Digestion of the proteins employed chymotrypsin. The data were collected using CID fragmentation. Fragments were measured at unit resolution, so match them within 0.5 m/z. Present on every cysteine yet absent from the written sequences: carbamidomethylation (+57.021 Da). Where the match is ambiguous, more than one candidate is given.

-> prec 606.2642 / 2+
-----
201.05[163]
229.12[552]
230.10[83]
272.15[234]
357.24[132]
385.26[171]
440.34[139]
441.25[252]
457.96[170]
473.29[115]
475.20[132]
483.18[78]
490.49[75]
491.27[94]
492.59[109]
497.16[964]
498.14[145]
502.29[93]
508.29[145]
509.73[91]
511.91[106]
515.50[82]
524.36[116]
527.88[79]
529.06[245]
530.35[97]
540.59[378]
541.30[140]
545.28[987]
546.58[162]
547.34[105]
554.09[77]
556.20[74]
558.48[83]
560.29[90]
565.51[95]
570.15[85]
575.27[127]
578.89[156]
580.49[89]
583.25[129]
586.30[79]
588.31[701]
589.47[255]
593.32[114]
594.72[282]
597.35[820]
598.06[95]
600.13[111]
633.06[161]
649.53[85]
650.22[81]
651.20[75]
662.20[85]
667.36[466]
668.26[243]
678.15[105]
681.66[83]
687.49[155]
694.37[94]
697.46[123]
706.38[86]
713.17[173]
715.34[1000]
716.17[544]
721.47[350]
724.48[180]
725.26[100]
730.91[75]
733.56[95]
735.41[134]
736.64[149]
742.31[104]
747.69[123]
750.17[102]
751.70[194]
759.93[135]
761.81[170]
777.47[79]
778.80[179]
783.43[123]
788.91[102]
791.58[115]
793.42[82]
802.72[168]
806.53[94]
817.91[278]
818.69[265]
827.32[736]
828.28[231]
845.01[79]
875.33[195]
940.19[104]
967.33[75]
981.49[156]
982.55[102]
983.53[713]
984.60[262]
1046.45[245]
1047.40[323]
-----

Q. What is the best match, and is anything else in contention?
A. AEALCGLCGNF (prob. 0.99)

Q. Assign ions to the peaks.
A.
497.16	y4
667.36	y6
827.32	y7
201.05	b2
272.15	b3
385.26	b4
545.28	b5
715.34	b7
875.33	b8
1046.45	b10
650.22	y6-NH3
357.24	a4
597.35	precursor-H2O++
498.14	y4 iso1
668.26	y6 iso1
716.17	b7 iso1
828.28	y7 iso1

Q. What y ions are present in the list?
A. y4, y6 and y7.